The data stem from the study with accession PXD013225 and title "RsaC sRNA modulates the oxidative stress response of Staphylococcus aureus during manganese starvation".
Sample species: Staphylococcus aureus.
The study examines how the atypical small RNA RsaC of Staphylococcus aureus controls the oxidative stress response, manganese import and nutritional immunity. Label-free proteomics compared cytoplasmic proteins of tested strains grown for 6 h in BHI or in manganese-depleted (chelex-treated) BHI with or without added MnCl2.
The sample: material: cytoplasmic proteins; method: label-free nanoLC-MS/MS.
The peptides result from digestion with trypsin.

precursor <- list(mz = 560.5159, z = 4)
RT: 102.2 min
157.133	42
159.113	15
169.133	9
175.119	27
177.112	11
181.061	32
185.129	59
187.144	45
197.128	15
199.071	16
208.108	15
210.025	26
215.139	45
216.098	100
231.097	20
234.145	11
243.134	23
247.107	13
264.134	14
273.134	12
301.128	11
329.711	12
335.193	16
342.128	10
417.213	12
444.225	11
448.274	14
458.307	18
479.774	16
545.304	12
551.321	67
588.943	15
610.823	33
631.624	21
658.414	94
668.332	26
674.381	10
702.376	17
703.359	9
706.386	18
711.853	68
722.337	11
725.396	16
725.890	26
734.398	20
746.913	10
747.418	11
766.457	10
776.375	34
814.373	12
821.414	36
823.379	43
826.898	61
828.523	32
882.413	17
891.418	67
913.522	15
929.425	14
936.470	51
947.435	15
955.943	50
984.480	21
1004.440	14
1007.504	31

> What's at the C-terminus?
R (arginine).

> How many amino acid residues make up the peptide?
It contains 18 residues.

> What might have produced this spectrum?
* SQIEETESDFDREKLQER [99%]

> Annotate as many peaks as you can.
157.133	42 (?)
159.113	15 (?)
169.133	9 (?)
175.119	27 (y1)
177.112	11 (?)
181.061	32 (?)
185.129	59 (?)
187.144	45 (?)
197.128	15 (?)
199.071	16 (b2-NH3)
208.108	15 (?)
210.025	26 (?)
215.139	45 (?)
216.098	100 (b2)
231.097	20 (?)
234.145	11 (?)
243.134	23 (?)
247.107	13 (?)
264.134	14 (?)
273.134	12 (?)
301.128	11 (?)
329.711	12 (?)
335.193	16 (?)
342.128	10 (?)
417.213	12 (?)
444.225	11 (?)
448.274	14 (?)
458.307	18 (?)
479.774	16 (y7(2+))
545.304	12 (y4)
551.321	67 (?)
588.943	15 (?)
610.823	33 (y9(2+))
631.624	21 (?)
658.414	94 (?)
668.332	26 (y10(2+))
674.381	10 (?)
702.376	17 (?)
703.359	9 (?)
706.386	18 (?)
711.853	68 (y11(2+))
722.337	11 (?)
725.396	16 (?)
725.890	26 (?)
734.398	20 (?)
746.913	10 (?)
747.418	11 (?)
766.457	10 (?)
776.375	34 (y12(2+))
814.373	12 (?)
821.414	36 (?)
823.379	43 (?)
826.898	61 (y13(2+))
828.523	32 (?)
882.413	17 (y14-H2O(2+))
891.418	67 (y14(2+))
913.522	15 (?)
929.425	14 (?)
936.470	51 (?)
947.435	15 (y15-NH3(2+))
955.943	50 (y15(2+))
984.480	21 (?)
1004.440	14 (?)
1007.504	31 (?)

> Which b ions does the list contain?
b2.